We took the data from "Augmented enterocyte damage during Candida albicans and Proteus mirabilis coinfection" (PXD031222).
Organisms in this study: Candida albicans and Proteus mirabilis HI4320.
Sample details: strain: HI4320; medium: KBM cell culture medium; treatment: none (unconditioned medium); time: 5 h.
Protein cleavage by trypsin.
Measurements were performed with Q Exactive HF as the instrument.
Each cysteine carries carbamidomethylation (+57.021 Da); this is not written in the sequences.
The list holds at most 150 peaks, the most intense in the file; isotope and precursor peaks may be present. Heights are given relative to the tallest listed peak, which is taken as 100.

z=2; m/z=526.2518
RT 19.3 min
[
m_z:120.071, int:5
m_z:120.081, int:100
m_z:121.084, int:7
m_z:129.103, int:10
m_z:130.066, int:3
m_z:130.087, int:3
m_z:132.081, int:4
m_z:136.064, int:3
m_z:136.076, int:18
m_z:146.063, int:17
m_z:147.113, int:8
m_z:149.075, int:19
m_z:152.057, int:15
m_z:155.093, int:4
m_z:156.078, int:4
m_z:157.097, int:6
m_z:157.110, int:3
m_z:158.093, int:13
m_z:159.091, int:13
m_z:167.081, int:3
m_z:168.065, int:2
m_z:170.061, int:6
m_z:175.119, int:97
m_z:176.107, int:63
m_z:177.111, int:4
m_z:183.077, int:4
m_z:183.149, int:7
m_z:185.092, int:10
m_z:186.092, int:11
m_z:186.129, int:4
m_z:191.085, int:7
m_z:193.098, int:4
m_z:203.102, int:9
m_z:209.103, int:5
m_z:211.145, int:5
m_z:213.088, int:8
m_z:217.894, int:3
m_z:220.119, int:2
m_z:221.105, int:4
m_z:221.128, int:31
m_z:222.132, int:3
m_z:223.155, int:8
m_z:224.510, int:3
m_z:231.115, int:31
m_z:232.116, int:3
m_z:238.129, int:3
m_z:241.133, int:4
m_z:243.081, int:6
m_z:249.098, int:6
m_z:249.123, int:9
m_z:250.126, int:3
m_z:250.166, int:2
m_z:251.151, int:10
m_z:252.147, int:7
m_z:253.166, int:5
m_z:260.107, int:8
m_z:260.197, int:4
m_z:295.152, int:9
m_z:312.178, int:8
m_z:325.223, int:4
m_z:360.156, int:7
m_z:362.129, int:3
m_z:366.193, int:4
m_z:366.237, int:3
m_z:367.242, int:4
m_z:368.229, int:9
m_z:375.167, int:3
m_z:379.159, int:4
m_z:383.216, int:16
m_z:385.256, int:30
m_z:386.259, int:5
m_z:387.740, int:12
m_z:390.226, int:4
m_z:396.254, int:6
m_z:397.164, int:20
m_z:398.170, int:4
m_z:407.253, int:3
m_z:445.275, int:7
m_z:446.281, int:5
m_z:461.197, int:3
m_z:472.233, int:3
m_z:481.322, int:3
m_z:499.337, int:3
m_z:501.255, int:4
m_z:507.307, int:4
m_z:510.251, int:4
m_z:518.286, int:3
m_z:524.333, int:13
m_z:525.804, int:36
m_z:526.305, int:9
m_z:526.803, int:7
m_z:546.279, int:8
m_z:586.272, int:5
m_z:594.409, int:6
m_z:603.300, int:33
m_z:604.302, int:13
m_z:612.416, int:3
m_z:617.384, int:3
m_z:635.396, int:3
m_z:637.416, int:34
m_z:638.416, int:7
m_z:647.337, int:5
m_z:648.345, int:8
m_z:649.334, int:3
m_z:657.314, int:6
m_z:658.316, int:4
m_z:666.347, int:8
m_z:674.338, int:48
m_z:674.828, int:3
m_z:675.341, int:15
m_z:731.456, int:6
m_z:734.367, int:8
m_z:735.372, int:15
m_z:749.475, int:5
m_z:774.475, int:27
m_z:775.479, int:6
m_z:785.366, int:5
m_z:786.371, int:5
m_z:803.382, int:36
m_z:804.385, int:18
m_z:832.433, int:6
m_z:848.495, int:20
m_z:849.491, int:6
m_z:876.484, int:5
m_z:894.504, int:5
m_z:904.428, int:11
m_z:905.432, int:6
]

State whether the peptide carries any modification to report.
Modifications to report: none.

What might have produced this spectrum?
FTEAGYAHR
Confidence in the match: 0.99
Could also be: none close

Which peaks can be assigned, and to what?
imm F 120.08
imm F 13C 121.08
imm Y 136.08
y1-18 157.11
y1-17 158.09
y1 175.12
int(AH) 209.10
a2 221.13
a2 13C 222.13
b2-18 231.12
b2-18 13C 232.12
b2 249.12
b2 13C 250.13
y2-17 295.15
y2 312.18
b3-18 360.16
y3-17 366.19
y3 383.22
y4 546.28
y5-17 586.27
y5 603.30
y5 13C 604.30
y6-17 657.31
y6-17 13C 658.32
y6 674.34
y6 13C 675.34
y7-18 785.37
y7-18 13C 786.37
y7 803.38
y7 13C 804.39
y8 904.43
y8 13C 905.43

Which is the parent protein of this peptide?
Peptidase T (pepT, B4EU85, Proteus mirabilis), residues 285 to 293.